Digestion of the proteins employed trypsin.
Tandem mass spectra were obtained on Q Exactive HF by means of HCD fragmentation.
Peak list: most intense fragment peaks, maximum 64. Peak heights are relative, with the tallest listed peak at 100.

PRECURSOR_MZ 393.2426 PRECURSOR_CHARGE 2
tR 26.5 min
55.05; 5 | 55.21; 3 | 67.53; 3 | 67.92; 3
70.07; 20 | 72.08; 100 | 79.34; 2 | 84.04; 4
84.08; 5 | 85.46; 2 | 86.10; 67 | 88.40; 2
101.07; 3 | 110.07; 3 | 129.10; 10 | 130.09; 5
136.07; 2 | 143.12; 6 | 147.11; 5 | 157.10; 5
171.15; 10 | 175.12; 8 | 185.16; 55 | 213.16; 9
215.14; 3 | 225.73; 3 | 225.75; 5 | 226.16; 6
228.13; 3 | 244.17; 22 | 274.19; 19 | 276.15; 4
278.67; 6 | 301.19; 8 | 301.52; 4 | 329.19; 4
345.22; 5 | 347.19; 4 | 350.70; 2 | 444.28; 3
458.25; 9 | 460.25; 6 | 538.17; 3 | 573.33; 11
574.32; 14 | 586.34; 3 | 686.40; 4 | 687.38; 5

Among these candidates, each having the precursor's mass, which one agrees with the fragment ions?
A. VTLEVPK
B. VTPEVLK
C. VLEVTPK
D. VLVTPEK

Option: C; peptide: VLEVTPK.

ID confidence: 0.99
Explained peaks: y1 (147.11), y2 (244.17), y3 (345.22), y4 (444.28), y5 (573.33), y6 (686.40), b2 (213.16), y1-H2O (129.10), y1-NH3 (130.09), y2-H2O (226.16), a2 (185.16), immonium P (70.07), immonium V (72.08), immonium E-H2O (84.04), immonium K-NH3 (84.08), immonium L/I (86.10)